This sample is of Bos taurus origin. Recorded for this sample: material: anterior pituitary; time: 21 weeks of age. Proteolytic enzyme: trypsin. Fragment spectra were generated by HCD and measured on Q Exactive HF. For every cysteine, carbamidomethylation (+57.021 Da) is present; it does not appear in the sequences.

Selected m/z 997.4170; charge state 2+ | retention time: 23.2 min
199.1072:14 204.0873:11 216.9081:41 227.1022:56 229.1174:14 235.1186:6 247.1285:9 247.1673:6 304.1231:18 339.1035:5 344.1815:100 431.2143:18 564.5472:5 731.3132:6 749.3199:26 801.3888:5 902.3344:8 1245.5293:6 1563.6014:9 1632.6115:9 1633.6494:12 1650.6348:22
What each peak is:
* 247.1285 = y(2)
* 344.1815 = y(3)
* 431.2143 = y(4)
* 235.1186 = b(2)
* 749.3199 = b(7)
* 1563.6014 = b(15)
* 1650.6348 = b(16)
* 229.1174 = y(2)-H2O
* 731.3132 = b(7)-H2O
* 199.1072 = int(PE-CO)
* 227.1022 = int(PE)
Top candidate: HPEGQEAPGESEEDASPEV
P(correct): 0.90
Alternative assignments: none
Mass error: +0.5 ppm; Share of listed intensity explained: 69%; Backbone bonds with an ion: 5 of 18; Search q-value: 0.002; Source protein: Secretogranin-1 (CHGB, P23389); Protein positions: 239-257